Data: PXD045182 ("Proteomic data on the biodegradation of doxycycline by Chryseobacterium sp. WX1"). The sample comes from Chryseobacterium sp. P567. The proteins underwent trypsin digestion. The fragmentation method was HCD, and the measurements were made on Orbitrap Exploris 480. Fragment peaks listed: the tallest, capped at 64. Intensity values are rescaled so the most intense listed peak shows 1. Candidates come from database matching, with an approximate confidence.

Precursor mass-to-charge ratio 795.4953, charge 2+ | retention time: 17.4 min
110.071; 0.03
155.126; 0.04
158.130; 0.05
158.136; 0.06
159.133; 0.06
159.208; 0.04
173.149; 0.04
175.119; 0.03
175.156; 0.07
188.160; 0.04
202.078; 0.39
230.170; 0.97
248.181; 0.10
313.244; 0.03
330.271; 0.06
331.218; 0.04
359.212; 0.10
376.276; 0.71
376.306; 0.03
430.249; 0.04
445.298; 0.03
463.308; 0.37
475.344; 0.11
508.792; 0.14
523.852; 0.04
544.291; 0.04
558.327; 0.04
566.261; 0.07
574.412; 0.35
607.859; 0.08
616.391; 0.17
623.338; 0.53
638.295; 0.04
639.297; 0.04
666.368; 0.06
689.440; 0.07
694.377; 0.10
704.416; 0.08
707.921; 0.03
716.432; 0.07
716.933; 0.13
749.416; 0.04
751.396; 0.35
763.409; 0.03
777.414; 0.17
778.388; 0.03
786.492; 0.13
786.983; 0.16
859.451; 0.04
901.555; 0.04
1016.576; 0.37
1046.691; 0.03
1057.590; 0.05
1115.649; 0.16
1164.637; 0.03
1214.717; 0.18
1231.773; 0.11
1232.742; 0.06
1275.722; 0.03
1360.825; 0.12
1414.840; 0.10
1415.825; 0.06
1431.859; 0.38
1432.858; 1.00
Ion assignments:
* 230.170 = whole tag
* 331.218 = a1
* 359.212 = b1
* 376.276 = y1
* 430.249 = b2
* 475.344 = y2
* 508.792 = b5++
* 523.852 = y5++
* 544.291 = b3
* 558.327 = b6++
* 574.412 = y3
* 607.859 = b7++
* 616.391 = y7++
* 689.440 = y4
* 786.492 = prec-H2O++
* 786.983 = prec-NH3++
* 901.555 = b4
* 1016.576 = b5
* 1046.691 = y5
* 1115.649 = b6
* 1214.717 = b7
* 1231.773 = y7
Candidate: (+229.16)-EANK(+229.16)DVVK(+229.16) 0.99
PTMs: a TMT 6/10/11-plex tag on the N-terminus, a TMT 6/10/11-plex tag on K4 and a TMT 6/10/11-plex tag on K8
Molecular formula: C62[13C]12H127N14[15N]3O20
Theoretical neutral mass: 1588.9757 Da
Matched intensity: 44%
Bond coverage: 7 of 7
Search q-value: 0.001